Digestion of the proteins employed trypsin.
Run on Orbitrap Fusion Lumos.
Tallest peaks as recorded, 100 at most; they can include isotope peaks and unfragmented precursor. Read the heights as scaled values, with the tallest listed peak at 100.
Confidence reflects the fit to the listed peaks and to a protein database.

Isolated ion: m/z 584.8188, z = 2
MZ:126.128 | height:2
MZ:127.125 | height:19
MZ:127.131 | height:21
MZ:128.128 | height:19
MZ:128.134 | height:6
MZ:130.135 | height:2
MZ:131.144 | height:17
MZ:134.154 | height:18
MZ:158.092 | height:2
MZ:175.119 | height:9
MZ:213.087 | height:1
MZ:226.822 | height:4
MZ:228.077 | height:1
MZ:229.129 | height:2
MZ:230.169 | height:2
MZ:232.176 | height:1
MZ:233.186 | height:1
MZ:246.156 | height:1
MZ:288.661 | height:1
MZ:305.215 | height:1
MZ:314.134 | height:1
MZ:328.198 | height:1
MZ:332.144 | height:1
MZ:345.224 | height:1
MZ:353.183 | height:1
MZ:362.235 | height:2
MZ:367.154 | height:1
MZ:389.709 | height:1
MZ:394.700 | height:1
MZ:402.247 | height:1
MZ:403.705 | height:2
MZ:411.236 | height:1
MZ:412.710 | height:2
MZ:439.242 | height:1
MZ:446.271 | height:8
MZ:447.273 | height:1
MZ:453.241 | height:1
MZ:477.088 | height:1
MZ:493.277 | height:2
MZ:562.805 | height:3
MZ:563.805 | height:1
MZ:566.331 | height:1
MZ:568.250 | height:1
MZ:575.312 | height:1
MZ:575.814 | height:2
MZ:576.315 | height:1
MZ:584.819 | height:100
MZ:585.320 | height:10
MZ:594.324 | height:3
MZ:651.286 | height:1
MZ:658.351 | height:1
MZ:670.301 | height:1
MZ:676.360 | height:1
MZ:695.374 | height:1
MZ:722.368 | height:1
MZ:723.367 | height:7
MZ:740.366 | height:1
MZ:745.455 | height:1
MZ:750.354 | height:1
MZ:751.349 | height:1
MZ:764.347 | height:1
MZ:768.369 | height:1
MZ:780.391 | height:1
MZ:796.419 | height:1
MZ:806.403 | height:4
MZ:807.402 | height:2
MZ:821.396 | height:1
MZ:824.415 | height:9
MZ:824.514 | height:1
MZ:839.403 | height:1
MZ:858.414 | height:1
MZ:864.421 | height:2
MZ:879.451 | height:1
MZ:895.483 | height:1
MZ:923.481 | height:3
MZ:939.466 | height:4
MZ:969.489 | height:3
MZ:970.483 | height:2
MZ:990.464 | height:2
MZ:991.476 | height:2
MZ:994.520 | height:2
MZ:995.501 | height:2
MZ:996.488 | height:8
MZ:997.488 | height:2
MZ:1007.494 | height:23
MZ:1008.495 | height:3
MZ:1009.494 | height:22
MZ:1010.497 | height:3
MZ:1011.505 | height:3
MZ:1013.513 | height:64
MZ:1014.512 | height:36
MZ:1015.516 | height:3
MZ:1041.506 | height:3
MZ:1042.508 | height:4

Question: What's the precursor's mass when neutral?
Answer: By the relation M = (m/z − 1.00728) × 2, M is 1167.623 Da.

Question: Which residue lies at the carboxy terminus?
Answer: Arginine [R].

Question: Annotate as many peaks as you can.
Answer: 175.119 y1+ +R, 246.156 y2+ +A, 345.224 y3+ +V, 446.271 y4+ +T, 575.312 y5+ +E, 676.360 y6+ +T, 362.235 b1+ +[TMTpro]-G, 493.277 b2+ +M, 594.324 b3+ +T, 723.367 b4+ +E, 824.415 b5+ +T, 923.481 b6+ +V, 994.520 b7+ +A, 158.092 y1-NH3+, 229.129 y2-NH3+, 328.198 y3-NH3+, 658.351 y6-H2O+, 806.403 b5-H2O+, 566.331 a3+, 695.374 a4+, 796.419 a5+, 895.483 a6+, 575.814 precursor-H2O++, 584.819 precursor++, 314.134 internal TET-H2O, 332.144 internal TET, 305.215 cleaved tag, 126.128 reporter, 127.125 reporter, 127.131 reporter, 128.128 reporter, 128.134 reporter, 130.135 reporter, 131.144 reporter, 134.154 reporter, 447.273 y4+ isotope, 576.315 precursor-H2O++ isotope, 585.320 precursor++ isotope, 807.402 b5-H2O+ isotope

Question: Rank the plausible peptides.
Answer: [TMTpro]-GMTETVAR
Probability correct: 99%

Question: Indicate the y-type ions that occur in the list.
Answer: y1, y2, y3, y4, y5 and y6.

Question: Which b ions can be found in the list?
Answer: b1, b2, b3, b4, b5, b6 and b7.